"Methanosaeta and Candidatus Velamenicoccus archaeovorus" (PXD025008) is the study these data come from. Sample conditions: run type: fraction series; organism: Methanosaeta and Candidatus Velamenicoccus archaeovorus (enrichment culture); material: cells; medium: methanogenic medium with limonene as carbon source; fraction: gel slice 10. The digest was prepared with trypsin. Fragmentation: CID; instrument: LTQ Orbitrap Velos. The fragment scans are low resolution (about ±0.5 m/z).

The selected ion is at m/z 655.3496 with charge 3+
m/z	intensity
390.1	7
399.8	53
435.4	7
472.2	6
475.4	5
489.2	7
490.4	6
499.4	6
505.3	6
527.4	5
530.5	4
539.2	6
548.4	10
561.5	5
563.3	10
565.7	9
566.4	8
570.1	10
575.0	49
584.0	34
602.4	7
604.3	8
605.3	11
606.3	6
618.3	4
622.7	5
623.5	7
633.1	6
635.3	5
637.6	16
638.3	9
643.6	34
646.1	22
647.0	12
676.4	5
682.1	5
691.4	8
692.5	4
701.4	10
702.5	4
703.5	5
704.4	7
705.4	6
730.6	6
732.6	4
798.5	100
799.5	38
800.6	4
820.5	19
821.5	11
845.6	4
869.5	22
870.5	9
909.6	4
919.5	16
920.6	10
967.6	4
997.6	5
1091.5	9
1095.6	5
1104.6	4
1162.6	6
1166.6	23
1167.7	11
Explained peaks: y7 (798.5) | y7^2 (399.8) | b11-H2O^2 (575.0) | y7 13C (799.5) | b11^2 (584.0) | b11 (1166.6) | y8 (869.5) | b11 13C (1167.7) | y6 (701.4) | b10^2 (548.4) | y8 13C (870.5) | y5 (604.3) | b6 (602.4) | y4 (505.3) | y9^2 (499.4) | b14^2 (730.6) | y9 (997.6) | y12^2 (682.1) | b10 (1095.6) | b9 (967.6) | y6 13C (702.5) | y13^2 (732.6) | b17^2 (909.6) | b16^2 (845.6)
Proposed sequence: SKITATYTTQAPPVTEQK, near certain, 99%
Modifications: none
Error: +0.4 ppm
Share of listed intensity explained: 55%
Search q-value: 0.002
Observed mass: 1963.027 Da
Specificity: one end was not made by the enzyme